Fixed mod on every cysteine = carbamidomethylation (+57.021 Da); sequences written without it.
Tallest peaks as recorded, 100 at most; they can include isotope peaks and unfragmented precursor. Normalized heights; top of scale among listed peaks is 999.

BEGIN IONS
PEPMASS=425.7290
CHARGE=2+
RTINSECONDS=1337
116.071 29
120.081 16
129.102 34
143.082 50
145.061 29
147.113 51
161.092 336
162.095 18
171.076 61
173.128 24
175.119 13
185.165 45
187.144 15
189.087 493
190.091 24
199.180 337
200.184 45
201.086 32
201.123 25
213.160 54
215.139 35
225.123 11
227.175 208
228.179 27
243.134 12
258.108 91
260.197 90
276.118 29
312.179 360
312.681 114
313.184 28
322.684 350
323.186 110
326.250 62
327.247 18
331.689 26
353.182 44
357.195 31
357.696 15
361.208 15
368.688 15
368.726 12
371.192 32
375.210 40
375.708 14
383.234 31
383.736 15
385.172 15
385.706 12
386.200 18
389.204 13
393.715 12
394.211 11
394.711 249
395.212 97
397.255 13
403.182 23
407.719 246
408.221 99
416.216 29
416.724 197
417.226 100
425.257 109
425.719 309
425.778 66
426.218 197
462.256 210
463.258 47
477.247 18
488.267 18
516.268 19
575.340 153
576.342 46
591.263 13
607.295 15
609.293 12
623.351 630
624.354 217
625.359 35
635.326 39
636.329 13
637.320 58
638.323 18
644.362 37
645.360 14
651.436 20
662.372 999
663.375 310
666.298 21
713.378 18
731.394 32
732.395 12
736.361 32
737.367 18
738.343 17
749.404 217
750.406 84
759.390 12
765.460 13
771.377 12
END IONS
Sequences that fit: {"TSSISDLK": "almost certain"}
Monoisotopic mass: 849.4444 Da; Error: -1.1 ppm; Matched intensity: 50%; Cleavages seen: 6 of 7; Residues whose order the peaks leave open: S5-D6
Annotation: 662.372: y6 | 189.087: b2 | 322.684: y6-18^2+ | 161.092: a2 | 663.375: y6 isotope | 749.404: y7 | 462.256: y4 | 416.724: parent-18^2+ | 575.340: y5 | 323.186: y6-18^2+ isotope | 417.226: parent-18^2+ isotope | 258.108: b3-18 | 260.197: y2 | 750.406: y7 isotope | 171.076: b2-18 | 147.113: y1 | 463.258: y4 isotope | 576.342: y5 isotope | 375.210: y7^2+ | 644.362: y6-18 | 129.102: y1-18 | 371.192: b4-18 | 731.394: y7-18 | 276.118: b3 | 331.689: y6^2+ | 201.123: SI internal | 173.128: SI-28 internal | 190.091: b2 isotope | 403.182: SISD internal | 162.095: a2 isotope | 361.208: a4 | 645.360: y6-18 isotope | 375.708: y7^2+ isotope | 389.204: b4 | 591.263: b6 | 732.395: y7-18 isotope

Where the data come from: Sample conditions: run type: standard. The data were collected using HCD fragmentation. The sample consists of synthetic peptides.